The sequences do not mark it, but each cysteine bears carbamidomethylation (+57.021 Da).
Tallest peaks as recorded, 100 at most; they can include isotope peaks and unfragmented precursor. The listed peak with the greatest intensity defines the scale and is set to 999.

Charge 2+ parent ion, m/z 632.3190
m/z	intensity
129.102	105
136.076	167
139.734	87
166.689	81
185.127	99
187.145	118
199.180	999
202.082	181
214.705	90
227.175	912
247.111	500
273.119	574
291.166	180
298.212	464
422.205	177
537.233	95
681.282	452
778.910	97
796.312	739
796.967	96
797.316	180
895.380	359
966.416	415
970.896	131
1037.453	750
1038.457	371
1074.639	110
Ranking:
- ILAAVDGSDMSGK - very strong
Formula: C52H90N14O20S; Calculated mass: 1262.6177 Da; Precursor error: +4.6 ppm; Explained intensity: 74%; Backbone bonds with an ion: 8 of 12; Source protein: Universal stress protein (PV946_07745, A0AAP4DHV0); Location: 5-17; Precursor neutral mass: 1262.623 Da; Order not fixed by the main ion series: G7-S8, S11-K13
Peak identities: y1-18 (129.102) | internal-LA (185.127) | a2 (199.180) | b2 (227.175) | y3 (291.166) | b3 (298.212) | y4 (422.205) | y5 (537.233) | y7 (681.282) | y8 (796.312) | y8 isotope (797.316) | y9 (895.380) | y10 (966.416) | y11 (1037.453) | y11 isotope (1038.457)

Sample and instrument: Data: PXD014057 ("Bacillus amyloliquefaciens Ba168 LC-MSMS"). Species: Bacillus amyloliquefaciens. Protein cleavage by trypsin. The measurements were made on Q Exactive.